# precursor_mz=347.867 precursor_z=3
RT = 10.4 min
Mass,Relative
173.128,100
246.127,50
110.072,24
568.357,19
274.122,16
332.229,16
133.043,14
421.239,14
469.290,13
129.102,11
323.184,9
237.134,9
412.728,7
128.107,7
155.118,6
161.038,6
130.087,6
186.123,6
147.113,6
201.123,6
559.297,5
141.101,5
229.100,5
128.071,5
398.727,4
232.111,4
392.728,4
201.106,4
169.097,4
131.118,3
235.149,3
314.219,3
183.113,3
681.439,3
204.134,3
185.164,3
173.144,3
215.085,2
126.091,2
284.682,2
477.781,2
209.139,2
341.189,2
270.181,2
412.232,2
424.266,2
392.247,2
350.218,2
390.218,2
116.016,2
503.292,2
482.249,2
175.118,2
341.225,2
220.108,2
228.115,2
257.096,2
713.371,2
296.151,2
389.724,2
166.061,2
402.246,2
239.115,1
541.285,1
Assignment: SLC(+57.02)IVHK(+57.02)K
Match confidence: fair, 75%
Also possible: none close
Measured neutral mass: 1040.579 Da
Fragment assignments: {"immonium H": 110.072, "y1-H2O": 129.102, "y1-NH3": 130.087, "immonium C(cam)": 133.043, "y1": 147.113, "a2": 173.128, "b2-H2O": 183.113, "b2": 201.123, "internal-VH-CO": 209.139, "y3^2+": 235.149, "internal-VH": 237.134, "internal-LC(+57.02)-CO": 246.127, "internal-LC(+57.02)": 274.122, "y4^2+": 284.682, "y2-H2O": 314.219, "internal-HK(+57.02)": 323.184, "y2": 332.229, "y5^2+": 341.225, "internal-IVH": 350.218, "y6-NH3^2+": 412.728, "y6^2+": 421.239, "y3": 469.290, "y7^2+": 477.781, "y4": 568.357, "y5": 681.439}

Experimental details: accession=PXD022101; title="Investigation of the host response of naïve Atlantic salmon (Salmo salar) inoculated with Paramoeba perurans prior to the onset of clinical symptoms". The sample material stems from Salmo salar. Experimental condition: material: blood serum. The protease here was trypsin. Mass spectrometer: Q Exactive. Fragmentation method: HCD.